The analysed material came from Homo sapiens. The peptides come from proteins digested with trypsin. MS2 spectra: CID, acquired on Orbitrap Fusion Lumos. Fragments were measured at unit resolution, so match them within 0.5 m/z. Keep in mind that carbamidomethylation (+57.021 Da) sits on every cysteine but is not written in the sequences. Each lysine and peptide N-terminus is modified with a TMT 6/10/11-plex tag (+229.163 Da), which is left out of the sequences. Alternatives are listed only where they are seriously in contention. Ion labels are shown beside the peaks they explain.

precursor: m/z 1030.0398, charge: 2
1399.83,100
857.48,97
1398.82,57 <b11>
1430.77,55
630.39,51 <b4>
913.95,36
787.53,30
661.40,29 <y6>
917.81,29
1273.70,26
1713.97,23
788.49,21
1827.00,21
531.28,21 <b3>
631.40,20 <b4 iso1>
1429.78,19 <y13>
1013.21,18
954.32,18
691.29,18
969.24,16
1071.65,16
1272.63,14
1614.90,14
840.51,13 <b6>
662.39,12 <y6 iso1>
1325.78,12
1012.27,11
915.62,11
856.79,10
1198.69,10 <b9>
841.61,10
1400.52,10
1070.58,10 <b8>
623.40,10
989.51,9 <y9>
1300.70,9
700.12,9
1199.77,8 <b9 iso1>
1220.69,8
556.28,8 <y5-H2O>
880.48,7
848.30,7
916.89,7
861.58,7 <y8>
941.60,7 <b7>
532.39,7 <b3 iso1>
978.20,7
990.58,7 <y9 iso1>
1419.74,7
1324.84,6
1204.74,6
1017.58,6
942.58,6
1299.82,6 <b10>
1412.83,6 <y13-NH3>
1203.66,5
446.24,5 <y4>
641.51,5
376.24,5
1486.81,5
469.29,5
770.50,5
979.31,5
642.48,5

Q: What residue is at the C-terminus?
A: Serine, written S.

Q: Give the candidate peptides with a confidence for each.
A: GEDVPLTEQTVSQVLQS
Certainty: 0.99

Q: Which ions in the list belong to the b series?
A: b3, b4, b6, b7, b8, b9, b10 and b11.

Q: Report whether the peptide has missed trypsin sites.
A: Zero.

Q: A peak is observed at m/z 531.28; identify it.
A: The m/z 531.28 peak is b3, meaning the first 3 residues (GED), charge 1+.